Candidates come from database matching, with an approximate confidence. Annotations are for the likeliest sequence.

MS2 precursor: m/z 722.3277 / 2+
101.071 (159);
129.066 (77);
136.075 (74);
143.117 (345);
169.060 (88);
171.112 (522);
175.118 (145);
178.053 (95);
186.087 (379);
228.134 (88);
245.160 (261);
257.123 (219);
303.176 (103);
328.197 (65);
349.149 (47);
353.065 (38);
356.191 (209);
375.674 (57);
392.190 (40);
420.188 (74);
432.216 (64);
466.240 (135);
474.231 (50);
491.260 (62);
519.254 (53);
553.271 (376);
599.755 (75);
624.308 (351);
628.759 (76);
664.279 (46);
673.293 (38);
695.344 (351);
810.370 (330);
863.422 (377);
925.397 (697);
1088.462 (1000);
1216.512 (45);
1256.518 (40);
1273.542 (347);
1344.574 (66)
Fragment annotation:
| m/z | ion |
|---|---|
| 1088.46 | y9 |
| 925.40 | y8 |
| 171.11 | b2 |
| 186.09 | int(GQ) |
| 553.27 | y4 |
| 624.31 | y5 |
| 695.34 | y6 |
| 1273.54 | y11 |
| 143.12 | a2 |
| 810.37 | y7 |
| 257.12 | int(AGQ) |
| 356.19 | b4 |
| 101.07 | immonium Q |
| 175.12 | y1 |
| 466.24 | y3 |
| 303.18 | y2 |
| 228.13 | b3 |
| 129.07 | int(AG) |
| 628.76 | y11-NH3^2 |
| 599.76 | y10-H2O^2 |
| 136.08 | immonium Y |
| 420.19 | int(AGQY) |
| 1344.57 | y12 |
| 328.20 | a4 |
| 491.26 | a5 |
| 519.25 | b5 |
| 349.15 | int(GQY) |
| 664.28 | y12-NH3^2 |
| 1216.51 | y10 |
| 1256.52 | y11-NH3 |
Proposed peptide: VAGQYDDAASYQR (very high)
Modifications: none; Molecular formula: C61H90N18O23; Theoretical neutral mass: 1442.6426 Da; Share of listed intensity explained: 86%; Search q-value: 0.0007; Measured neutral mass: 1442.641 Da

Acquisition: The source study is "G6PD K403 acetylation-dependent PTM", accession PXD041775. Species of origin: Homo sapiens. Experimental condition: strain: HEK293T; material: immunoprecipitated Flag-tagged G6PD (gel band); extract: anti-Flag immunoprecipitation, in-gel tryptic digest. Proteolysis was carried out with trypsin. Peptides were fragmented with HCD and the spectra were recorded on Q Exactive.